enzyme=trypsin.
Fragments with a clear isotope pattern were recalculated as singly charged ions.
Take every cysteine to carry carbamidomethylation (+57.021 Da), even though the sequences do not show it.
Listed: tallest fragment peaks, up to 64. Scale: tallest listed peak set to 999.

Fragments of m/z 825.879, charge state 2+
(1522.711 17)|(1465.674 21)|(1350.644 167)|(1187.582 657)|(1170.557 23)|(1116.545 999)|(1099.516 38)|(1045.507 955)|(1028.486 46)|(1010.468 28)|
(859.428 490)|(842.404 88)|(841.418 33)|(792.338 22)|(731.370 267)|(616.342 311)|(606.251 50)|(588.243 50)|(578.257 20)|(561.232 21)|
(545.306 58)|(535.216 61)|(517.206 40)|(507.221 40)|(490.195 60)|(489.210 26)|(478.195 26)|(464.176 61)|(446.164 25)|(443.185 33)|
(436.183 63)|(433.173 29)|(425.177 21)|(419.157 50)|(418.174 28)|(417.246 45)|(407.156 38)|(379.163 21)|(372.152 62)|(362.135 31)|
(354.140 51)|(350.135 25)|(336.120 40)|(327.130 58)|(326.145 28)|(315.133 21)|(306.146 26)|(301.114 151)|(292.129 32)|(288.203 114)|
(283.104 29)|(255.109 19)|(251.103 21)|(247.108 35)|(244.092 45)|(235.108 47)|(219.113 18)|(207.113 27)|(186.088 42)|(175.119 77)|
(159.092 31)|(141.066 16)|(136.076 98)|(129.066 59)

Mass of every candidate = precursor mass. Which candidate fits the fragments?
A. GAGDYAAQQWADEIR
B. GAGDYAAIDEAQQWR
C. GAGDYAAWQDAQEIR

It is C, GAGDYAAWQDAQEIR. Counting the matched b and y ions gives 15 for A, 13 for B and 19 for C.

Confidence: 0.99
Explained peaks:
175.119 y1
288.203 y2
417.246 y3
545.306 y4
616.342 y5
731.370 y6
859.428 y7
1045.507 y8
1116.545 y9
1187.582 y10
1350.644 y11
1465.674 y12
129.066 b2
186.088 b3
301.114 b4
464.176 b5
535.216 b6
606.251 b7
792.338 b8
841.418 y7-H2O
842.404 y7-NH3
1028.486 y8-NH3
1099.516 y9-NH3
1170.557 y10-NH3
283.104 b4-H2O
446.164 b5-H2O
517.206 b6-H2O
588.243 b7-H2O
436.183 a5
507.221 a6
578.257 a7
207.113 YA-CO internal
235.108 YA internal
244.092 QD internal
306.146 YAA internal
315.133 QDA internal
336.120 GDY internal
350.135 DYA internal
407.156 AGDY internal
136.076 immonium Y
159.092 immonium W